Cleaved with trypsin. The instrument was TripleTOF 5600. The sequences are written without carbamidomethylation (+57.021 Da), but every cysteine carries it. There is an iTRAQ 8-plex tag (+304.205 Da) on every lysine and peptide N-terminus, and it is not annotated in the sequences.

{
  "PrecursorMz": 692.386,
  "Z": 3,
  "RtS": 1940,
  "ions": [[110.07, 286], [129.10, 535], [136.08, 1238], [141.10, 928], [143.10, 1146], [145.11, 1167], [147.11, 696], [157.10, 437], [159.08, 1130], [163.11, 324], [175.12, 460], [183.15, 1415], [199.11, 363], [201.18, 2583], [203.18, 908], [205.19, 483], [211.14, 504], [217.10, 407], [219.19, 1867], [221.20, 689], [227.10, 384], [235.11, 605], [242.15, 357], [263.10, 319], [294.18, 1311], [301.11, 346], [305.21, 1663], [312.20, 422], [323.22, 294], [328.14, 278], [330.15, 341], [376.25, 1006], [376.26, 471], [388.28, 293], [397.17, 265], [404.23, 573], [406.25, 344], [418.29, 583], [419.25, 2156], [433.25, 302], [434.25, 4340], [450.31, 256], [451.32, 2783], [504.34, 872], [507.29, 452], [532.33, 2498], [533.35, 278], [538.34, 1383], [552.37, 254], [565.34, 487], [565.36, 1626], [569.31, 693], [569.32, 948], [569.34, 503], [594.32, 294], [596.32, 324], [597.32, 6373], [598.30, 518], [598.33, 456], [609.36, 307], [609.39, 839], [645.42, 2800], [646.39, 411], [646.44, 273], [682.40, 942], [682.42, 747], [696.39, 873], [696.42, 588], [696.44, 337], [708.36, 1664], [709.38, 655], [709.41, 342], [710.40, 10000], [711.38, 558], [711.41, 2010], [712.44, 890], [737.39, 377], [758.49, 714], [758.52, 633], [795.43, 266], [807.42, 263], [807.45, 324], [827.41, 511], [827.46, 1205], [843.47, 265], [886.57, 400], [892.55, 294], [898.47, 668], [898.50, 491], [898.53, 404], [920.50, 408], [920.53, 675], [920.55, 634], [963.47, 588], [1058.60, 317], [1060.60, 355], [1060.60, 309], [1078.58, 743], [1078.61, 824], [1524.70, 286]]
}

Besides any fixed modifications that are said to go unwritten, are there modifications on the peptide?
No reportable modification.

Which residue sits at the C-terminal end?
K = lysine.

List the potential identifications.
EYLPITGVADFNK (99%)

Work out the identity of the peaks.
- y1, 451.32
- y2, 565.36
- y3, 712.44
- y4, 827.46
- y5, 898.50
- b1, 434.25
- b2, 597.32
- b3, 710.40
- b4, 807.45
- b5, 920.53
- b7, 1078.61
- b7-H2O, 1060.60
- a1, 406.25
- a2, 569.32
- a3, 682.40
- Imm-Y, 136.08
- cleaved tag, 305.21

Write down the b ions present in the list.
b1, b2, b3, b4, b5 and b7.

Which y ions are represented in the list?
y1, y2, y3, y4 and y5.

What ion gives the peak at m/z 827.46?
m/z 827.46 is y4: the last 4 residues (DFNK), charge 1+.